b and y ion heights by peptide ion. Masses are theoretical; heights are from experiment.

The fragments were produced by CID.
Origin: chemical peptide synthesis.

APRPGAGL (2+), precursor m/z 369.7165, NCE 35
#1 132.102(27) y1
#2 169.097(8) b2
#3 189.123(53) y2
#4 240.140(3) b5++
#5 260.160(4) y3
#6 275.658(3) b6++
#7 285.672(2) y6++
#8 304.169(44) b7++
#9 317.182(12) y4
#10 325.198(56) b3
#11 334.198(100) y7++
#12 414.235(56) y5
#13 479.272(11) b5
#14 550.310(90) b6
#15 570.336(31) y6
#16 607.331(78) b7
#17 667.389(11) y7

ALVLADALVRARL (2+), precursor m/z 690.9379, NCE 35
#1 284.197(8) b3
#2 359.240(3) y3
#3 399.769(100) y7++
#4 468.318(3) b5
#5 492.801(3) y9++
#6 549.343(3) y10++
#7 583.345(8) b6
#8 598.877(11) y11++
#9 625.391(19) b12++
#10 654.382(5) b7
#11 655.419(3) y12++
#12 798.531(16) y7
#13 913.558(5) y8
#14 1022.636(5) b10

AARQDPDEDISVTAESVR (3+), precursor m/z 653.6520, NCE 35
#1 274.187(10) y2
#2 299.183(4) b3
#3 331.677(3) y6++
#4 361.219(22) y3
#5 381.211(4) y7++
#6 424.727(5) y8++
#7 427.241(1) b4
#8 442.199(4) b8++
#9 481.269(5) y9++
#10 490.262(56) y4
#11 499.712(29) b9++
#12 538.783(2) y10++
#13 542.268(24) b5
#14 556.254(78) b10++
#15 561.299(61) y5
#16 599.770(36) b11++
#17 603.304(3) y11++
#18 660.818(2) y12++
#19 662.347(100) y6
#20 699.828(56) b13++
#21 709.344(4) y13++
#22 735.347(13) b14++
#23 754.348(3) b7
#24 761.415(29) y7
#25 799.868(27) b15++
#26 830.887(12) y15++
#27 843.384(23) b16++
#28 848.447(79) y8
#29 883.390(9) b8
#30 892.919(5) b17++
#31 908.937(1) y16++
#32 961.531(4) y9
#33 998.417(15) b9
#34 1076.558(2) y10
#35 1111.501(7) b10
#36 1198.533(4) b11
#37 1297.602(3) b12

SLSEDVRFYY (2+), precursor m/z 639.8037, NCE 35
#1 182.081(4) y1
#2 201.123(13) b2
#3 288.155(6) b3
#4 345.145(24) y2
#5 417.198(2) b4
#6 467.735(6) b8++
#7 492.213(20) y3
#8 532.225(9) b5
#9 539.746(24) y8++
#10 549.267(100) b9++
#11 596.288(4) y9++
#12 631.293(37) b6
#13 648.314(28) y4
#14 747.382(17) y5
#15 787.394(31) b7
#16 862.409(22) y6
#17 934.463(44) b8
#18 991.452(13) y7
#19 1078.484(59) y8
#20 1097.526(78) b9

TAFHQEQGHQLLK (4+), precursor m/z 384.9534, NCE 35
#1 173.092(17) b2
#2 229.113(1) b4++
#3 346.158(3) b9+++
#4 348.214(3) y6++
#5 360.865(4) y9+++
#6 373.281(1) y3
#7 406.551(14) y10+++
#8 412.243(1) y7++
#9 450.204(16) b8++
#10 455.574(75) y11+++
#11 479.253(100) y12+++
#12 501.340(3) y4
#13 540.793(7) y9++
#14 609.323(9) y10++
#15 639.305(4) b11++

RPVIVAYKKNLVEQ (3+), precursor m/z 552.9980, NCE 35
#1 276.119(2) y2
#2 318.713(2) b6++
#3 353.230(2) b3
#4 429.756(2) y7++
#5 464.292(5) b8++
#6 466.314(14) b4
#7 511.287(7) y8++
#8 528.340(9) b9++
#9 546.806(7) y9++
#10 565.382(14) b5
#11 585.361(7) b10++
#12 596.340(9) y10++
#13 636.419(16) b6
#14 641.903(19) b11++
#15 652.882(2) y11++
#16 691.438(91) b12++
#17 702.417(5) y12++
#18 730.409(9) y6
#19 750.943(12) y13++
#20 755.959(100) b13++
#21 799.482(16) b7
#22 858.504(5) y7
#23 927.577(5) b8

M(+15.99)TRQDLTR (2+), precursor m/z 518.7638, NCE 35
#1 175.119(13) y1
#2 249.090(65) b2
#3 276.167(9) y2
#4 381.184(22) b6++
#5 389.251(13) y3
#6 405.191(39) b3
#7 445.246(9) y7++
#8 504.278(30) y4
#9 632.336(100) y5
#10 648.277(17) b5
#11 761.361(78) b6
#12 862.409(9) b7
#13 889.485(13) y7

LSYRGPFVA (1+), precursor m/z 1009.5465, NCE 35
#1 433.245(4) y4
#2 490.266(9) y5
#3 520.288(82) b4
#4 577.309(22) b5
#5 646.367(8) y6
#6 674.362(4) b6
#7 809.430(17) y7
#8 821.430(19) b7
#9 896.462(7) y8
#10 920.499(100) b8

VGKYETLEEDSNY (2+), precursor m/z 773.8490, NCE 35
#1 285.192(2) b3
#2 296.124(7) y2
#3 339.676(2) b6++
#4 383.156(4) y3
#5 396.219(10) b7++
#6 448.255(7) b4
#7 498.183(8) y4
#8 525.261(7) b9++
#9 577.298(31) b5
#10 582.775(7) b10++
#11 626.291(5) b11++
#12 627.226(18) y5
#13 678.346(21) b6
#14 683.312(35) b12++
#15 695.804(5) y11++
#16 724.315(7) y12++
#17 756.268(100) y6
#18 791.430(48) b7
#19 869.352(11) y7
#20 920.472(38) b8
#21 970.400(18) y8
#22 1049.515(19) b9
#23 1099.443(2) y9
#24 1164.542(24) b10
#25 1251.574(13) b11
#26 1262.506(4) y10
#27 1365.617(4) b12

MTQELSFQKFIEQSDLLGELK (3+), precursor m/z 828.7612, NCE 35
#1 260.197(10) y2
#2 361.154(2) b3
#3 389.239(8) y3
#4 446.261(38) y4
#5 490.197(11) b4
#6 501.777(3) y9++
#7 547.271(4) b9++
#8 559.345(21) y5
#9 566.298(6) y10++
#10 603.281(23) b5
#11 620.805(28) b10++
#12 622.840(6) y11++
#13 672.429(26) y6
#14 677.347(29) b11++
#15 690.313(9) b6
#16 696.374(4) y12++
#17 741.869(32) b12++
#18 760.422(19) y13++
#19 787.456(42) y7
#20 805.898(42) b13++
#21 837.381(2) b7
#22 849.414(19) b14++
#23 874.488(58) y8
#24 897.985(46) y15++
#25 906.927(23) b15++
#26 941.501(100) y16++
#27 963.469(25) b16++
#28 965.440(10) b8
#29 998.044(55) y17++
#30 1002.547(44) y9
#31 1020.011(52) b17++
#32 1048.522(25) b18++
#33 1062.565(36) y18++
#34 1093.535(7) b9
#35 1113.043(53) b19++
#36 1126.594(40) y19++
#37 1131.589(70) y10
#38 1169.585(27) b20++
#39 1177.118(12) y20++
#40 1240.603(15) b10
#41 1244.673(13) y11
#42 1353.687(20) b11
#43 1391.742(2) y12
#44 1482.730(8) b12

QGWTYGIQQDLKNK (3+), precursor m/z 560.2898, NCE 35
#1 437.243(17) y7++
#2 493.785(11) y8++
#3 522.296(94) y9++
#4 603.828(100) y10++
#5 617.362(6) y5
#6 654.351(67) y11++
#7 709.857(28) b12++
#8 747.391(56) y12++
#9 766.878(11) b13++
#10 775.902(11) y13++
#11 873.479(6) y7

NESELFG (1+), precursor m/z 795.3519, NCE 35
#1 244.093(4) b2
#2 331.125(3) b3
#3 460.167(15) b4
#4 465.234(2) y4
#5 552.266(5) y5
#6 573.251(58) b5
#7 720.320(100) b6

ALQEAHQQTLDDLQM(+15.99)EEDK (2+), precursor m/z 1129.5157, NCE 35
#1 391.182(2) y3
#2 442.230(3) b4
#3 513.267(7) b5
#4 520.225(20) y4
#5 650.326(41) b6
#6 667.260(25) y5
#7 778.384(70) b7
#8 795.319(25) y6
#9 873.386(38) y14++
#10 906.443(46) b8
#11 908.403(89) y7
#12 973.426(10) y16++
#13 998.949(2) b17++
#14 1007.490(47) b9
#15 1023.430(91) y8
#16 1037.455(3) y17++
#17 1056.463(32) b18++
#18 1093.997(7) y18++
#19 1120.575(75) b10
#20 1138.457(21) y9
#21 1235.601(98) b11
#22 1350.628(92) b12
#23 1352.589(52) y11
#24 1463.713(100) b13
#25 1480.647(21) y12
#26 1591.771(97) b14
#27 1608.706(38) y13
#28 1738.807(11) b15
#29 1745.765(48) y14
#30 1816.802(3) y15
#31 1867.849(11) b16
#32 1996.892(10) b17